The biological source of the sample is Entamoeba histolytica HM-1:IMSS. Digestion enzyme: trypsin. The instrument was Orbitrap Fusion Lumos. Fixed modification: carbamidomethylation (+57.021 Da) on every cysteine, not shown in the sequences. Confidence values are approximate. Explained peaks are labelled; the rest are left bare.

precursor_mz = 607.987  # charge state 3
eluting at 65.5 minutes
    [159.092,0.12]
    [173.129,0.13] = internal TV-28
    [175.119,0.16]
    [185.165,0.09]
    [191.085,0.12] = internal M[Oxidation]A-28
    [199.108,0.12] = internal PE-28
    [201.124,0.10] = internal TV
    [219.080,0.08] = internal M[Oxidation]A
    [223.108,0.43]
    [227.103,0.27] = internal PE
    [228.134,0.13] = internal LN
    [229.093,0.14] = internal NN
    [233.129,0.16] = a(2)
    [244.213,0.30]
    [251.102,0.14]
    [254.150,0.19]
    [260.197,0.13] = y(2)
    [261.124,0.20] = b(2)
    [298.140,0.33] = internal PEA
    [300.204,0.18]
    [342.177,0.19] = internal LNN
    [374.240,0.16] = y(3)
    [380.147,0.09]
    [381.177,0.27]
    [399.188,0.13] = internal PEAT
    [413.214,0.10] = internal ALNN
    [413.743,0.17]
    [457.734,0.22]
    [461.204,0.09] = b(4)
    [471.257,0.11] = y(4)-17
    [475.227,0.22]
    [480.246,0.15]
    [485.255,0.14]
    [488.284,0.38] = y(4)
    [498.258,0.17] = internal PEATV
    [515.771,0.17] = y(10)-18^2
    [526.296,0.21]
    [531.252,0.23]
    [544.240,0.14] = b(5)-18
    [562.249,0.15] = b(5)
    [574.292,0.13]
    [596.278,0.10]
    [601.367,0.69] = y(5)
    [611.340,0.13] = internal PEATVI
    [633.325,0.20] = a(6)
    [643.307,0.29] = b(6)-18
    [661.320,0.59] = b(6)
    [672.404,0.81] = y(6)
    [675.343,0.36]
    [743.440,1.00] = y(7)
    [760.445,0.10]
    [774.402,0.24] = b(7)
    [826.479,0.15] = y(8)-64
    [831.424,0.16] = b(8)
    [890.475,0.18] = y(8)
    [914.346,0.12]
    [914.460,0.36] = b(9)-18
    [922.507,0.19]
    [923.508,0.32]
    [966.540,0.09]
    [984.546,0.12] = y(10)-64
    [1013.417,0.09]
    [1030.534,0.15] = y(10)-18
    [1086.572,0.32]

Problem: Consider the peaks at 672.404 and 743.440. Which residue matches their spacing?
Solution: Here the gap is 71.036, a match for alanine (A) with its residue mass of 71.037.

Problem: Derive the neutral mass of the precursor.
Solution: That works out to 1820.939 Da: (m/z − 1.00728) × 3.

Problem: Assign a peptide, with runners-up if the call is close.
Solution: {"YPEATVIGTM[Oxidation]AALNNIK": "secure, 99%"}

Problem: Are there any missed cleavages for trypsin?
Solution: No missed sites.

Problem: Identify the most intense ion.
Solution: The peak at m/z 743.440 is assigned to y(7), which represents the last 7 residues (AALNNIK), charge 1+.

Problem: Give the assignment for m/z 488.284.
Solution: m/z 488.284, ion y(4), the last 4 residues (NNIK), charge 1+.